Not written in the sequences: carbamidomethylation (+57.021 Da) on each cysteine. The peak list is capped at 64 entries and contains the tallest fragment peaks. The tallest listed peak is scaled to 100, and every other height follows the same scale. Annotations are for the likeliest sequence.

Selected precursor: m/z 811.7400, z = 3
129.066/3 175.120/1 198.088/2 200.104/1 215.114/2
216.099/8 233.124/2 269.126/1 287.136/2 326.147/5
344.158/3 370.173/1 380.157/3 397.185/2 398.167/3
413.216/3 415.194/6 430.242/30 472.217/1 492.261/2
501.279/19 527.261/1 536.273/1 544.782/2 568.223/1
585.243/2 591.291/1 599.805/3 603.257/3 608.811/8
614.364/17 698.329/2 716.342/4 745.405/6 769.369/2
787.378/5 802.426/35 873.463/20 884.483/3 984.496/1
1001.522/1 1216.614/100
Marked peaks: GA internal = 129.066 | y1 = 175.120 | TN-H2O internal = 198.088 | QA internal = 200.104 | TN internal = 216.099 | ASQ-H2O internal = 269.126 | ASQ internal = 287.136 | GASQ internal = 344.158 | y4-NH3 = 413.216 | y4 = 430.242 | y10-H2O++ = 492.261 | y5 = 501.279 | y11-NH3++ = 536.273 | y11++ = 544.782 | y13-H2O++ = 599.805 | y13++ = 608.811 | y6 = 614.364 | y7 = 745.405 | y8 = 802.426 | y9 = 873.463 | y10-NH3 = 984.496 | y10 = 1001.522 | y13 = 1216.614
Sequences that fit:
1) [Acetyl]-TTISLQMGTNKGASQAGMLAPGTR 85%
Monoisotopic mass: 2432.2152 Da
Error: -7.0 ppm
Explained intensity: 85%
Bonds covered: 10 of 23
Protein's organism: Homo sapiens
Measured neutral mass: 2432.198 Da

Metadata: Taxonomy: Homo sapiens. Fragmentation was carried out by HCD.